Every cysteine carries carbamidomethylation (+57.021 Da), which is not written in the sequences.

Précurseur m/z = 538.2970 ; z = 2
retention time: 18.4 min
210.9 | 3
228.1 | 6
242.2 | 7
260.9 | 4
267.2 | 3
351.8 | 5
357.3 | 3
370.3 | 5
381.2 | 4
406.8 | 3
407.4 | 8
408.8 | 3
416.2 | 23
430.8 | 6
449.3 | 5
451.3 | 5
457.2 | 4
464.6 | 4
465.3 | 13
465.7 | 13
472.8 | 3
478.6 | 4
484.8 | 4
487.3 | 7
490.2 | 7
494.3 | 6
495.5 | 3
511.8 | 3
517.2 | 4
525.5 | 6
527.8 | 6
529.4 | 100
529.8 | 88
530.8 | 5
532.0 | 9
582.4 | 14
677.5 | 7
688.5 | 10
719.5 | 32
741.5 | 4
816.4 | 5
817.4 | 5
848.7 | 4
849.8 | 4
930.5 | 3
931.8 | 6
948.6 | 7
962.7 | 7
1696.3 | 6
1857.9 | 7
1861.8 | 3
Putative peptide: LNEHGHQIK
How sure: 99%
Chemical formula: C46H74N16O14
Theoretical neutral mass: 1074.5570 Da
Error: +20.8 ppm
Cleavages seen: 8 of 8
Order not shown by the fragments: none
Ions assigned:
- y2-H2O, 242.2
- b3, 357.3
- y3-H2O, 370.3
- b7²⁺, 408.8
- b8²⁺, 465.7
- b4, 494.3
- y4, 525.5
- precursor-H2O²⁺, 529.4
- y5, 582.4
- b6, 688.5
- y6, 719.5
- b7, 816.4
- y7, 848.7
- y8, 962.7

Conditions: Organism(s): Desulfonema limicola str. Jadebusen. Sample details: strain: Jadebusen; material: cells; extract: whole-cell urea/thiourea lysate, tryptic in-solution digest (shotgun). Cleavage enzyme: trypsin. Data were collected on Bruker Daltonics amaZon series. Fragment tolerance: 0.5 m/z.